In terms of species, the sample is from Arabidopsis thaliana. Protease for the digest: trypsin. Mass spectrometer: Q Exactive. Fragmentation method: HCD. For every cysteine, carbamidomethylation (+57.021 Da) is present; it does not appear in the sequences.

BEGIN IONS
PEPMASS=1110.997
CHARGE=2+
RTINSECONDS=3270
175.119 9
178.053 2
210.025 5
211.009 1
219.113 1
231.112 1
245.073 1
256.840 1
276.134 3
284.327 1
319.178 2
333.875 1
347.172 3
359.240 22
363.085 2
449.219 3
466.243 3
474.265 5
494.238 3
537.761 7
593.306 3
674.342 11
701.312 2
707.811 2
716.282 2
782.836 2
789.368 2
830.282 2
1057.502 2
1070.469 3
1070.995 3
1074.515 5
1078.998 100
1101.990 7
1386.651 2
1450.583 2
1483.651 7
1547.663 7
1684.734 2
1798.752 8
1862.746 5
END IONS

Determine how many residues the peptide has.
Residues: 19.

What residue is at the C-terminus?
Arginine, R.

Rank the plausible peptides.
AGFAFVYM(+15.99)EDERDAEDAIR (confidence 0.99)

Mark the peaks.
  175.119 y1
  359.240 y3
  474.265 y4
  674.342 y6
  789.368 y7
  1074.515 y9
  537.761 y9++
  276.134 b3
  347.172 b4
  494.238 b5
  593.306 b6
  1862.746 b16
  707.811 b12-H2O++
  1483.651 b13-CH4SO
  1798.752 b16-CH4SO
  319.178 a4
  466.243 a5
  1078.998 prec-CH4SO++
  1101.990 prec-H2O++

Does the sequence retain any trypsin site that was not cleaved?
Yes: after R12 (1 in all).

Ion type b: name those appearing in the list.
b3, b4, b5, b6 and b16.